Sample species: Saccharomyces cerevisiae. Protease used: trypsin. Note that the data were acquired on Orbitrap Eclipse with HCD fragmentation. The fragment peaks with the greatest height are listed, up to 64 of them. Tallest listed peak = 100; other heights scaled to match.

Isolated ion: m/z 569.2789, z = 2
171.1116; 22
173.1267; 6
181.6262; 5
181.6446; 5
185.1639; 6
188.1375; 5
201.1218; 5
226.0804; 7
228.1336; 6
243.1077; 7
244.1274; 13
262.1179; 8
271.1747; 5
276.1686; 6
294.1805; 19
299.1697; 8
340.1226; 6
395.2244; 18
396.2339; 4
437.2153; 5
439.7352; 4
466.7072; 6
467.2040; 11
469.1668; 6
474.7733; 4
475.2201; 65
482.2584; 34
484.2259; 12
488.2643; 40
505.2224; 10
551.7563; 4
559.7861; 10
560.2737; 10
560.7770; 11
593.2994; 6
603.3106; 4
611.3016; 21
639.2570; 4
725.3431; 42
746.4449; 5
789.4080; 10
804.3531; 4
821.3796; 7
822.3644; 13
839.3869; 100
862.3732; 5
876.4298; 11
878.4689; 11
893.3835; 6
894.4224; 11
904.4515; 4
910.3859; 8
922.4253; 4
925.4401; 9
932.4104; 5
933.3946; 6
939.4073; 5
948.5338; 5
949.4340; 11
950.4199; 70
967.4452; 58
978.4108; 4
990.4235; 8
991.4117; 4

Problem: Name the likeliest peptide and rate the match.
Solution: GLQNNESTFK (prob. 99%)

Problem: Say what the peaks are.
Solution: 294.1805 is y2 | 395.2244 is y3 | 482.2584 is y4 | 611.3016 is y5 | 725.3431 is y6 | 839.3869 is y7 | 967.4452 is y8 | 484.2259 is y8++ | 171.1116 is b2 | 299.1697 is b3 | 276.1686 is y2-H2O | 821.3796 is y7-H2O | 822.3644 is y7-NH3 | 949.4340 is y8-H2O | 950.4199 is y8-NH3 | 475.2201 is y8-H2O++ | 271.1747 is a3 | 560.2737 is precursor-H2O++ | 243.1077 is internal QN | 560.7770 is precursor-H2O++ isotope

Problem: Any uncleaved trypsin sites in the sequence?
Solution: Count: 0.

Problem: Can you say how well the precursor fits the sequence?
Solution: The calculated value is m/z 569.2804, and the resulting error is -2.6 ppm.

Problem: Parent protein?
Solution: Kinesin-related protein SMY1 (SMY1, P32364), residues 39 to 48.

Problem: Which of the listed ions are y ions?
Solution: y2, y3, y4, y5, y6, y7 and y8.